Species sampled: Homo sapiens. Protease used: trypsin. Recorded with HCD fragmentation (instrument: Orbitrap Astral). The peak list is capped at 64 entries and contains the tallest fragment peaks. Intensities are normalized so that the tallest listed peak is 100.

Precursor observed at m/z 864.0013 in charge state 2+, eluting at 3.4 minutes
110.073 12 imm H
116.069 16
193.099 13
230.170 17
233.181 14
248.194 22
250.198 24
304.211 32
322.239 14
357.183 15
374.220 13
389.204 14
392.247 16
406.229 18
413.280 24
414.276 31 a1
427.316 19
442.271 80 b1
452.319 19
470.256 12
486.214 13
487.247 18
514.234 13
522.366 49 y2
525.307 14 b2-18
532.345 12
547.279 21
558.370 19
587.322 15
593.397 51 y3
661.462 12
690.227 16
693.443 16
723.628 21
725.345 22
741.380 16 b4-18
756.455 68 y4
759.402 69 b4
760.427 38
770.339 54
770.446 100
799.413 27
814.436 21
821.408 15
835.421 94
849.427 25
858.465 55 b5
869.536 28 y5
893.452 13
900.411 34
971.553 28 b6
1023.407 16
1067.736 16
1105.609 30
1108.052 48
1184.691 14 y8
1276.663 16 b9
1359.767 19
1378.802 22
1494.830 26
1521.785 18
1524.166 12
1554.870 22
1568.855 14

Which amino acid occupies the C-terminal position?
Lysine, symbol K.

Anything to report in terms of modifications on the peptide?
Yes, the following: a TMTpro tag on the N-terminus and a TMTpro tag on K10.

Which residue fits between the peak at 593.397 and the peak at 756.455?
The spacing comes out at 163.058. That corresponds to tyrosine (Y), residue mass 163.063.

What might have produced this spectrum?
1. [TMTpro]-HTTDVIYAAK[TMTpro] - 0.99

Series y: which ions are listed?
y2, y3, y4, y5 and y8.

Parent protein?
Catenin alpha-3 (CTNNA3, Q9UI47), residues 727 to 736.